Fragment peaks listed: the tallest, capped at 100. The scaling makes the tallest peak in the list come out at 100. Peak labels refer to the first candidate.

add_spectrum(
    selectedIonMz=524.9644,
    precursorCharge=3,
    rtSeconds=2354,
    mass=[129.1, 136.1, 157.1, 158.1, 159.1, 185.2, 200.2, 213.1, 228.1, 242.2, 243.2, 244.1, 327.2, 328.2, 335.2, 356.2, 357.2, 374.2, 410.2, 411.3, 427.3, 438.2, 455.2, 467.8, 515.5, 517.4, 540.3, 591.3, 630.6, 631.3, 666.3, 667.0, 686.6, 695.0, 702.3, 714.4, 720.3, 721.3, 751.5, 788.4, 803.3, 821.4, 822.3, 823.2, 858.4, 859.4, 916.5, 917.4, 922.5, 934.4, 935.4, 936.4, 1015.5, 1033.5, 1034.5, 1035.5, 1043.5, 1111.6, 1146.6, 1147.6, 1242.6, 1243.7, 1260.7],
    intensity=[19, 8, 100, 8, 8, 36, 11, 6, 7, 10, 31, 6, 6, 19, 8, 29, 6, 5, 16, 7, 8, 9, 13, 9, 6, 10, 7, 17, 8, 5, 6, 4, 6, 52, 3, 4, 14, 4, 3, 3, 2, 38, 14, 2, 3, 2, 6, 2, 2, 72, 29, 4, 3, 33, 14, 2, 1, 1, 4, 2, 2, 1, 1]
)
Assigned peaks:
- y3, 335.2
- y6, 591.3
- y7, 720.3
- y8, 821.4
- y9, 934.4
- y9^2, 467.8
- y10, 1033.5
- y10^2, 517.4
- y11, 1146.6
- y12, 1260.7
- y12^2, 631.3
- y13^2, 666.3
- y14^2, 695.0
- y15^2, 751.5
- b2, 185.2
- b3, 242.2
- b6, 540.3
- b15^2, 714.4
- y1-H2O, 129.1
- y7-H2O, 702.3
- y9-H2O, 916.5
- y10-H2O, 1015.5
- b5-NH3, 410.2
- a2, 157.1
- y7 isotope, 721.3
- y8 isotope, 822.3
- y9 isotope, 935.4
- y10 isotope, 1034.5
- y11 isotope, 1147.6
Proposed peptides:
#1 ALGANLVLTEGAKGMK 0.99
Theoretical neutral mass: 1571.8705 Da
Bonds covered: 12 of 15
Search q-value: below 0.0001

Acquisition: Cleaved with trypsin. The measurements used Orbitrap Fusion as the mass spectrometer and HCD for fragmentation. MS2 resolution: low (0.5 m/z tolerance).